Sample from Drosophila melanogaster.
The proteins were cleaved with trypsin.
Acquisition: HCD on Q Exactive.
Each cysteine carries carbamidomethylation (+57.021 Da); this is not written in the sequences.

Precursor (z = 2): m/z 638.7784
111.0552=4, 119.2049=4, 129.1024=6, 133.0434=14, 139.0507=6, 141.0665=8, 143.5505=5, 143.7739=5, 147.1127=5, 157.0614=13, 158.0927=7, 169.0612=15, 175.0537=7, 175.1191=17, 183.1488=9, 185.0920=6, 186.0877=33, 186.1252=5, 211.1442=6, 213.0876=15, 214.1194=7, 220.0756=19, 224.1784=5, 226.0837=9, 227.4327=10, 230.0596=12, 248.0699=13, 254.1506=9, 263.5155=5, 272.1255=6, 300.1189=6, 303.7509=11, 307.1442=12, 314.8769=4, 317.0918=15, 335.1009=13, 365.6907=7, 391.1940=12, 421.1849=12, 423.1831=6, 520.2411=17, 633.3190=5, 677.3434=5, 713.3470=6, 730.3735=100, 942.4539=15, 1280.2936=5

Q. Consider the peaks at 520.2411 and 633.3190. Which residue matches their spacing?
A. They sit 113.0779 apart, and that matches leucine or isoleucine (L/I) (residue mass 113.0841).

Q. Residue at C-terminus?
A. Arginine [R].

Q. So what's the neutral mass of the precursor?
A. First m/z − 1.00728, then × 2: 1275.542 Da.

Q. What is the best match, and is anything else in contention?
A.
- CSSPDPIESER 99%

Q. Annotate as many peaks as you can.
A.
| m/z | ion |
|---|---|
| 133.0434 | a1 |
| 158.0927 | y1-NH3 |
| 175.1191 | y1 |
| 183.1488 | PI-CO internal |
| 185.0920 | SP internal |
| 211.1442 | PI internal |
| 213.0876 | PD internal |
| 220.0756 | a2 |
| 230.0596 | b2-H2O |
| 248.0699 | b2 |
| 272.1255 | SSP internal |
| 300.1189 | SPD internal |
| 317.0918 | b3-H2O |
| 335.1009 | b3 |
| 365.6907 | y6++ |
| 391.1940 | y3 |
| 520.2411 | y4 |
| 633.3190 | y5 |
| 713.3470 | y6-NH3 |
| 730.3735 | y6 |
| 942.4539 | y8 |